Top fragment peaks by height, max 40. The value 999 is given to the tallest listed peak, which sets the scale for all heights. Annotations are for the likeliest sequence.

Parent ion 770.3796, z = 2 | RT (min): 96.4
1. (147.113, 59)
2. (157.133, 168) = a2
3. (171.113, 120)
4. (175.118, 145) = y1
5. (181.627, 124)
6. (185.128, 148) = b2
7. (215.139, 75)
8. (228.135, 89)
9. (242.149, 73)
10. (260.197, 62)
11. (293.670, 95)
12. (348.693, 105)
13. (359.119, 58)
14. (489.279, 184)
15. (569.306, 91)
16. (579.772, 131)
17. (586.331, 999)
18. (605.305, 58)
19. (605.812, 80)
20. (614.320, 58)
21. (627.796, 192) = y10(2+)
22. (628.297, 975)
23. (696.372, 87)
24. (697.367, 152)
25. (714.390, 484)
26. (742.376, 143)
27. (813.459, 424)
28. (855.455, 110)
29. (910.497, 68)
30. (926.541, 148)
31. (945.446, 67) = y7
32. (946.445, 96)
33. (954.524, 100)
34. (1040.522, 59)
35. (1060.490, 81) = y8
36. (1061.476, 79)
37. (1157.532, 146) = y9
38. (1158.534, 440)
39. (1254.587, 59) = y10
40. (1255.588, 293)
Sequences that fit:
- AITPPDSYIEFMR	probable, 90%
Modified residues: none; Monoisotopic mass: 1538.7439 Da; Explained intensity: 14%; Observed mass: 1538.745 Da; Residues the ladder does not order: A1-I2, S7-M12

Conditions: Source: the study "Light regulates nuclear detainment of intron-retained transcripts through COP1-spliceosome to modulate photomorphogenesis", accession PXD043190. The sample was prepared from Arabidopsis thaliana. Sample details: genotype: DCS2 overexpression (YFP tag); treatment: immunoprecipitation bait DCS2 (YFP tag). Digestion enzyme: trypsin. Instrument used: Orbitrap Fusion. Fragmentation used: HCD.